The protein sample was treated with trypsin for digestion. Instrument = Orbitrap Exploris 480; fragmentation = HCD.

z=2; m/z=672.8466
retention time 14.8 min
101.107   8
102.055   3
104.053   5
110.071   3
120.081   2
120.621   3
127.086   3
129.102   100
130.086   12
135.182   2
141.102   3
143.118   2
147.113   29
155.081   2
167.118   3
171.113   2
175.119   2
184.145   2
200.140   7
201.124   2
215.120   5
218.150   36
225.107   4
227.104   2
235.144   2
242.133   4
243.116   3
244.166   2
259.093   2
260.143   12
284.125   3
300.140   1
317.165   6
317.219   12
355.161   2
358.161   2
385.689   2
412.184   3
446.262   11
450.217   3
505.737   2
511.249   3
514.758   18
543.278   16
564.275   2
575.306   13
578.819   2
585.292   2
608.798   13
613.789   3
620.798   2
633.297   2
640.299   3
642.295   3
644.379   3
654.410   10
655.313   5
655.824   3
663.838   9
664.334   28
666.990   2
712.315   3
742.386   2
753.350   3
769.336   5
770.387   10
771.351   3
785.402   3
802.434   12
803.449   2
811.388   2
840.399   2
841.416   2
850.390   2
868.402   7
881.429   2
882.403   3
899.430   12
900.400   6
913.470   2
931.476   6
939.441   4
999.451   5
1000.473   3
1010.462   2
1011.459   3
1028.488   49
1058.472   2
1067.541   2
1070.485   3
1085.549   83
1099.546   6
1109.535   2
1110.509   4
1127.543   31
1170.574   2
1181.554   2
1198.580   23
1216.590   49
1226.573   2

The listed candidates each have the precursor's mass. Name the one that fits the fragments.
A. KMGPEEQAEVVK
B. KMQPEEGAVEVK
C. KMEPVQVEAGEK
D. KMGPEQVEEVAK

D fits best. Matched b and y fragment ions: 11 for A, 7 for B, 7 for C and 19 for D.

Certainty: confident, 99%
Fragment ions:
147.113  y1
218.150  y2
317.219  y3
446.262  y4
575.306  y5
802.434  y7
931.476  y8
1085.549  y10
543.278  y10++
1216.590  y11
608.798  y11++
260.143  b2
317.165  b3
770.387  b7
899.430  b8
450.217  b8++
1127.543  b10
564.275  b10++
1198.580  b11
129.102  y1-H2O
130.086  y1-NH3
200.140  y2-H2O
201.124  y2-NH3
785.402  y7-NH3
913.470  y8-H2O
1067.541  y10-H2O
242.133  b2-H2O
243.116  b2-NH3
300.140  b3-NH3
882.403  b8-NH3
1010.462  b9-H2O
505.737  b9-H2O++
1109.535  b10-H2O
1110.509  b10-NH3
1181.554  b11-NH3
101.107  a1
1099.546  a10
663.838  precursor-H2O++
664.334  precursor-NH3++
127.086  int(GP-CO)
143.118  int(VA-CO)
155.081  int(GP)
171.113  int(VA)
227.104  int(PE)
259.093  int(EE)
284.125  int(GPE)
355.161  int(PEQ)
358.161  int(VEE)
412.184  int(GPEQ)
712.315  int(PEQVEE)
102.055  imm. E
104.053  imm. M